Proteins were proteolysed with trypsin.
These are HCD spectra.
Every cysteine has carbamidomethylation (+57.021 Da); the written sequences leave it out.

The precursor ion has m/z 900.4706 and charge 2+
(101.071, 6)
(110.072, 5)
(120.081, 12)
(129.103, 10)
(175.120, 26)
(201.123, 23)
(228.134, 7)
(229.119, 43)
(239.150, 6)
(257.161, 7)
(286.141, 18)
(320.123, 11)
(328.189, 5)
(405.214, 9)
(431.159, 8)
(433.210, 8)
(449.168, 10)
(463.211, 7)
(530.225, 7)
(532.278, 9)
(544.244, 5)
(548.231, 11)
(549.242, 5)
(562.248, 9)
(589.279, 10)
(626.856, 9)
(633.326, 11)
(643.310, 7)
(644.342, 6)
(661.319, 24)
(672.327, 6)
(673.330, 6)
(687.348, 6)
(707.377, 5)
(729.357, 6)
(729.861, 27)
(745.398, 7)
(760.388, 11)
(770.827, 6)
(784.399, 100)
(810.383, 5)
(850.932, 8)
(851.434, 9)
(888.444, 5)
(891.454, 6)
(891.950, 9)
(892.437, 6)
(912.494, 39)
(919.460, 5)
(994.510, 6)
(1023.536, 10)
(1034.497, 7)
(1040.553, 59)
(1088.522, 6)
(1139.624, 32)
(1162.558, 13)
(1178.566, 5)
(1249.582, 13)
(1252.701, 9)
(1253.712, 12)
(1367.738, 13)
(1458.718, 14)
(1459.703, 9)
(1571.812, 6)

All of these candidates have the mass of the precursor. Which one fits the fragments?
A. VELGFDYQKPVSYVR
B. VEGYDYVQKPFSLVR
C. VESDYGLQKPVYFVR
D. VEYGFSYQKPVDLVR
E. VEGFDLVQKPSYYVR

Answer E: VEGFDLVQKPSYYVR.

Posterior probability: 99%
Annotation:
imm Q	101.071
imm F	120.081
y1	175.120
a2	201.123
internal-VQ	228.134
b2	229.119
y2-NH3	257.161
b3	286.141
internal-GFD	320.123
internal-DLV	328.189
a4	405.214
b4	433.210
internal-EGFD	449.168
b5-H2O	530.225
b5	548.231
y10++	626.856
a6	633.326
b6-H2O	643.310
b6	661.319
y5	687.348
b7	760.388
y6	784.399
y14++	850.932
y14++ 13C	851.434
b8	888.444
parent-H2O++	891.454
parent-NH3++	891.950
y7	912.494
y8-NH3	1023.536
y8	1040.553
y9	1139.624
y10	1252.701
y10 13C	1253.712
y11	1367.738
y13	1571.812